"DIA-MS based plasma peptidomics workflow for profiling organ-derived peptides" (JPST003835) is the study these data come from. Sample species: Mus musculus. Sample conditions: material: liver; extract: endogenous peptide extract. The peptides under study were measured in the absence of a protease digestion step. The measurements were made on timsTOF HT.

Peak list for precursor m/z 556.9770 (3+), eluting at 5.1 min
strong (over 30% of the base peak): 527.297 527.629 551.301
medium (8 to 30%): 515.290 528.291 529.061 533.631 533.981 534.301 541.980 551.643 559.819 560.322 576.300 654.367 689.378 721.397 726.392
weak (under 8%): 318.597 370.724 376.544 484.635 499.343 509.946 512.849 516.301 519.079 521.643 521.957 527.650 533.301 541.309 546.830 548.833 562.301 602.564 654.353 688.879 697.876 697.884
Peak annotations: 551.301 b5, 559.819 y11++, 560.322 y11++ isotope, 654.367 b12++, 688.879 b13-H2O++, 689.378 b13-NH3++, 697.876 b13++, 721.397 y14++, 726.392 b14++
Best hit: RAPPETRVSQGKSGKA
Match confidence: probable
Chemical formula: C69H121N25O23
Theoretical neutral mass: 1667.9067 Da
Precursor error: +1.5 ppm
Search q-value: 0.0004
Precursor neutral mass: 1667.909 Da